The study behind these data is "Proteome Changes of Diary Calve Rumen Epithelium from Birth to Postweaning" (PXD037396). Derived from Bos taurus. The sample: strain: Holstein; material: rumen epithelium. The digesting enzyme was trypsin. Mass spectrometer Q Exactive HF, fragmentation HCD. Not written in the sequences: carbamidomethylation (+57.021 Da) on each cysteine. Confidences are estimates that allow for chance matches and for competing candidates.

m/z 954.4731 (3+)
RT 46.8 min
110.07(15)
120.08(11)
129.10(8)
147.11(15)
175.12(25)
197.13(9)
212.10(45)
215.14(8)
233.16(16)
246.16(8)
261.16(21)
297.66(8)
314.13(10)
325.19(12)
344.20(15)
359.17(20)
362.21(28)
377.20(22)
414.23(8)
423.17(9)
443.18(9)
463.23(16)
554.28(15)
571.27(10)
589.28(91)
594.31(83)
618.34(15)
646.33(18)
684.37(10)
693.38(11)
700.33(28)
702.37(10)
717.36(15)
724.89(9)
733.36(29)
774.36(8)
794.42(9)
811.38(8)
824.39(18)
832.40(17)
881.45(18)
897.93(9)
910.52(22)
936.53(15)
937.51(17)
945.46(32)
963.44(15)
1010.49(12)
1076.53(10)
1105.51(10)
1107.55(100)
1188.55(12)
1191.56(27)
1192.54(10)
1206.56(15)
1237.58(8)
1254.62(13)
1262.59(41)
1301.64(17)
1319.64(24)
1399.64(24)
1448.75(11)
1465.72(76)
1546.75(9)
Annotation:
m/z 110.07: imm. H
m/z 120.08: imm. F
m/z 175.12: y(1)
m/z 197.13: b(2)-H2O
m/z 215.14: b(2)
m/z 297.66: y(6)²⁺
m/z 325.19: b(3)-H2O
m/z 414.23: b(4)
m/z 594.31: y(6)
m/z 693.38: y(7)
m/z 881.45: y(9)
Potential peptides:
* LTQAQTFDYSEIPNFPKSTVPGHAGR: 90%
PTMs: none
Precursor mass error: -5.9 ppm
Intensity explained: 16%
Bonds covered: 6 of 25
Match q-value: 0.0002
Protein match: Purine nucleoside phosphorylase (A0AAA9TPI6)
Organism: Bos taurus
Measured neutral mass: 2860.397 Da
Order not shown by the fragments: L1-T2, Q3-A4, Q5-K17, S18-T19, P21-G25
Likely interfering peptide: LFTFHADICTLPDTEK/2 at m/z 954.47, with y(1) 147.11, b(2) 261.16, b(3) 362.21, y(3) 377.20, y(5) 589.28, b(5) 646.33, y(6) 702.37, b(7) 832.40, y(8) 963.44, y(9) 1076.53, b(9) 1105.51, y(10) 1191.56, b(10) 1206.56, y(11) 1262.59, b(11) 1319.64, y(12) 1399.64